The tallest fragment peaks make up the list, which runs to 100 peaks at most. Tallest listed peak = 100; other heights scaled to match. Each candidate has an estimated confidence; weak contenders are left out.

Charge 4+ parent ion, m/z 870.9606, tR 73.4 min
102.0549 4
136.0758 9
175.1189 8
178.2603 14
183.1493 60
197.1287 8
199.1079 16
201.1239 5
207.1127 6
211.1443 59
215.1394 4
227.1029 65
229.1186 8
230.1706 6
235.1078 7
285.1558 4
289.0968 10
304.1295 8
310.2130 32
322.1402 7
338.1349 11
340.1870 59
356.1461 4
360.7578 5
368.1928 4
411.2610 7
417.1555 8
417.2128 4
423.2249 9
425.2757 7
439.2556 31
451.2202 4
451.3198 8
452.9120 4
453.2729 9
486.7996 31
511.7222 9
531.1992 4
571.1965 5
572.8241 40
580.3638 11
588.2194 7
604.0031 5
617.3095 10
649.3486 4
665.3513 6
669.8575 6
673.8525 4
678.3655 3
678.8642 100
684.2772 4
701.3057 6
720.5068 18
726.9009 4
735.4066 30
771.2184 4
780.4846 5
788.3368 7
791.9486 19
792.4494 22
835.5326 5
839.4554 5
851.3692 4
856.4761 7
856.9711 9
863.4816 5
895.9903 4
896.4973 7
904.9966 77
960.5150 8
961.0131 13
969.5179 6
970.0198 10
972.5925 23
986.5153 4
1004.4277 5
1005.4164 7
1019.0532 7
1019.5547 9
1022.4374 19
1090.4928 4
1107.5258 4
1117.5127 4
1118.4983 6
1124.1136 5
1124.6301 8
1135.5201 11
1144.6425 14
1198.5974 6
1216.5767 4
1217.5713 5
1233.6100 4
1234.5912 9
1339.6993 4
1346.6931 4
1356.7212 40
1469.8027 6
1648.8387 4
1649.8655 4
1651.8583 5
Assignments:
- y1, 175.1189
- y3, 720.5068
- y3(2+), 360.7578
- y4, 835.5326
- y5, 972.5925
- y5(2+), 486.7996
- y7, 1144.6425
- y7(2+), 572.8241
- y9, 1356.7212
- y9(2+), 678.8642
- y9(3+), 452.9120
- y10, 1469.8027
- y10(2+), 735.4066
- y11(2+), 791.9486
- y12(2+), 856.4761
- y13(2+), 904.9966
- y14(2+), 969.5179
- y15(2+), 1019.0532
- y17(2+), 1124.1136
- b2, 235.1078
- b3, 322.1402
- b7, 851.3692
- b9, 1022.4374
- b10, 1135.5201
- b11, 1234.5912
- y9-NH3, 1339.6993
- y9-H2O(2+), 669.8575
- y13-H2O(2+), 895.9903
- y14-H2O(2+), 960.5150
- y14-NH3(2+), 961.0131
- b3-H2O, 304.1295
- b4-H2O, 417.2128
- b9-H2O, 1004.4277
- b9-NH3, 1005.4164
- b10-H2O, 1117.5127
- b10-NH3, 1118.4983
- b11-H2O, 1216.5767
- b11-NH3, 1217.5713
- a2, 207.1127
- a10, 1107.5258
- internal-PI-CO, 183.1493
- internal-VP, 197.1287
- internal-EP-CO, 199.1079
- internal-SI, 201.1239
- internal-PI, 211.1443
- internal-EP, 227.1029
- internal-VE, 229.1186
- internal-NGI, 285.1558
- internal-C[Carbamidomethyl]Q, 289.0968
- internal-IVP, 310.2130
- internal-EPE-H2O, 338.1349
- internal-PEI, 340.1870
- internal-EPE, 356.1461
- internal-C[Carbamidomethyl]QQ, 417.1555
- internal-PIVE, 439.2556
- internal-PEIL, 453.2729
- internal-C[Carbamidomethyl]QQN, 531.1992
- internal-PIVEPE, 665.3513
- imm(E), 102.0549
- imm(Y), 136.0758
- y11(2+) M+1, 792.4494
- y12(2+) M+1, 856.9711
- y13-H2O(2+) M+1, 896.4973
- y14(2+) M+1, 970.0198
- y15(2+) M+1, 1019.5547
Assignment: YASIC[Carbamidomethyl]QQNGIVPIVEPEILPDGDHDLK[TMTpro]R
Conf.: confident, 99%
Chemical formula: C147[13C]7H247N39[15N]2O48S
Monoisotopic mass: 3479.8043 Da
Matched intensity: 84%
Bond coverage: 18 of 27
Neutral mass: 3479.813 Da

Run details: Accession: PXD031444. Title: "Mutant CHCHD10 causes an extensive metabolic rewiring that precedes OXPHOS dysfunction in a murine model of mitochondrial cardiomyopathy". This one is from Mus musculus. Sample conditions: material: heart. Protein digestion was performed with trypsin. For these measurements the instrument was Orbitrap Fusion Lumos and fragmentation was done by HCD.